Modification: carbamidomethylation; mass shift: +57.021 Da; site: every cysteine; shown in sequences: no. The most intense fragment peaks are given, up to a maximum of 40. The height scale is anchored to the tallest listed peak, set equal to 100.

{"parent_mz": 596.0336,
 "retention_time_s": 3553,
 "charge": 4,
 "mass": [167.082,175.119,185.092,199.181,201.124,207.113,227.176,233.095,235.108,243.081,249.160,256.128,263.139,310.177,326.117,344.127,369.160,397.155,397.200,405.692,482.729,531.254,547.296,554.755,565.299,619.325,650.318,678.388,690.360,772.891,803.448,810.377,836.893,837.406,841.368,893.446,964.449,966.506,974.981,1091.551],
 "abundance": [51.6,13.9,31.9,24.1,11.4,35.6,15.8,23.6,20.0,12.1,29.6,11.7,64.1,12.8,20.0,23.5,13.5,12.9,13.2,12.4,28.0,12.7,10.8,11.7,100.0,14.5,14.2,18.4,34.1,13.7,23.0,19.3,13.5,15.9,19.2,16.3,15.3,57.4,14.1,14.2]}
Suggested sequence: EMTAYLEDHSIFEHLPASYK
ID confidence: strong, 90%
Runners-up: none found
Calculated monoisotopic mass: 2380.1045 Da
Intensity explained: 32%
Bond coverage: 8 of 19
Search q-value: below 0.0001
Residues the ladder does not order: E1-A4, E7-I11, F12-H14, P16-A17, Y19-K20
What each peak is: a2+ (233.095) | b2-H2O+ (243.081) | PAS internal (256.128) | y2+ (310.177) | b3-H2O+ (344.127) | y3+ (397.200) | y5-H2O+ (547.296) | y5+ (565.299) | y16+++ (650.318) | y6+ (678.388) | y14++ (836.893) | y15++ (893.446) | y16++ (974.981) | y9+ (1091.551)

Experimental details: The protein sample was treated with trypsin for digestion. Fragment ions were generated by HCD.